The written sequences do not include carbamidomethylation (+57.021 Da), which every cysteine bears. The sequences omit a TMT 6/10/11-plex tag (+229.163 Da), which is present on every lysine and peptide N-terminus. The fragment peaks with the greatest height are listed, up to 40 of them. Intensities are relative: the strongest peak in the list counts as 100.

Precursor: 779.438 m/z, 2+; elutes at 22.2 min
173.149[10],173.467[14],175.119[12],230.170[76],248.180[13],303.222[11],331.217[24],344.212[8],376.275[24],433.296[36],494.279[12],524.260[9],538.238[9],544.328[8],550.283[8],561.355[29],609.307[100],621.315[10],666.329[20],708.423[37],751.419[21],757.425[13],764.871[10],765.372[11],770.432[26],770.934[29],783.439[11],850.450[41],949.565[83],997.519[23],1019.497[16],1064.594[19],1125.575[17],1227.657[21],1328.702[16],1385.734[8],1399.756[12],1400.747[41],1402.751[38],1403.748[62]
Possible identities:
1. TYDGLAFQGK | secure
PTMs: only the fixed ones; Chemical formula: C66[13C]8H114N14[15N]2O20; Calculated monoisotopic mass: 1556.8604 Da; Intensity explained: 64%; Bonds covered: 8 of 9; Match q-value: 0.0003; Source protein: uracil phosphoribosyltransferase (CTHT_0028000, G0S7F9); Location: 92-101; Residues the ladder does not order: L5-A6
Explained peaks: 230.170 = whole tag; 303.222 = a1; 331.217 = b1; 376.275 = y1; 433.296 = y2; 494.279 = b2; 544.328 = y3-NH3; 561.355 = y3; 609.307 = b3; 666.329 = b4; 708.423 = y4; 770.432 = prec-H2O^2+; 770.934 = prec-H2O^2+ isotope; 850.450 = b6; 949.565 = y7; 997.519 = b7; 1064.594 = y8; 1125.575 = b8; 1227.657 = y9

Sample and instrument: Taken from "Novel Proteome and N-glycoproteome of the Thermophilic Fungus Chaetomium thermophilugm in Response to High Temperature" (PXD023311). Organism: Thermochaetoides thermophila. The sample: strain: CGMCC 3.17990; material: mycelium; medium: CCM medium; time: 3 days growth; temperature: 30, 50 and 55 °C mixed in one TMT set; fraction: 8. The digesting enzyme was trypsin. The fragmentation method was HCD, and the measurements were made on Q Exactive Plus.